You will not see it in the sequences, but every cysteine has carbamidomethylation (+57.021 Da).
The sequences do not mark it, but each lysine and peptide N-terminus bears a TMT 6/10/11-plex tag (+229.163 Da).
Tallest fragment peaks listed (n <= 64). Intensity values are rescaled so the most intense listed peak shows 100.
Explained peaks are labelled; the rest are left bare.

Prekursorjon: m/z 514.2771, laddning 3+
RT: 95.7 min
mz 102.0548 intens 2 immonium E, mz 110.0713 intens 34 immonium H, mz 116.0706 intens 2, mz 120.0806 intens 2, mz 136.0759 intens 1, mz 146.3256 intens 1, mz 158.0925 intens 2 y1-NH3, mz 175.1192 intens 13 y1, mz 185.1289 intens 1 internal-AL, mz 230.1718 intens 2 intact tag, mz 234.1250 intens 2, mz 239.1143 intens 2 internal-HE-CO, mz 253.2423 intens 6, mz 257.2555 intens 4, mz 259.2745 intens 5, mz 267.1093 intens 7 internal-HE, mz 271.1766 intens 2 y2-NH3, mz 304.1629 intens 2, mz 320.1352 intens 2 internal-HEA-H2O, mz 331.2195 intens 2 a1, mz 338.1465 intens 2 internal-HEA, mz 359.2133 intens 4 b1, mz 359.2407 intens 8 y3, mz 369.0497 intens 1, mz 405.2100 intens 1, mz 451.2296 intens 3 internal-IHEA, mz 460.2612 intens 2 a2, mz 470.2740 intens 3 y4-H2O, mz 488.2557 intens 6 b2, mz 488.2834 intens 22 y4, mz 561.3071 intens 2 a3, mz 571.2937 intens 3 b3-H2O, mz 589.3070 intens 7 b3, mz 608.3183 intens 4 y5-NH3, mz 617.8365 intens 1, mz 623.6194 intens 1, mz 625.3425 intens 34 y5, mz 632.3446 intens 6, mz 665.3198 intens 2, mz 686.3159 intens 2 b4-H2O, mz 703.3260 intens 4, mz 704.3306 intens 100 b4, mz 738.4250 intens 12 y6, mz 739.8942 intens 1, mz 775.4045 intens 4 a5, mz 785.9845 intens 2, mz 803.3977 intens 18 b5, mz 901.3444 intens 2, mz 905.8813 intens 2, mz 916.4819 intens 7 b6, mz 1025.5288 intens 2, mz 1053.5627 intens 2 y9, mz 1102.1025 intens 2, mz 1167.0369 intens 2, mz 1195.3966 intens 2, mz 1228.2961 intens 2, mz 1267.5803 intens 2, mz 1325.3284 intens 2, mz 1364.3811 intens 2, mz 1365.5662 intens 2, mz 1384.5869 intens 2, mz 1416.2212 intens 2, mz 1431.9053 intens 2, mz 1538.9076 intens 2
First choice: EETDVIHEALR
How sure: confident, 99%
Modified residues: only the fixed ones
Precursor mass error: -0.1 ppm
Bonds covered: 9 of 10
Observed mass: 1539.809 Da

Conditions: Sample source (organism): Mytilus galloprovincialis. The digestion used trypsin. The measurements were made on LTQ Orbitrap Elite.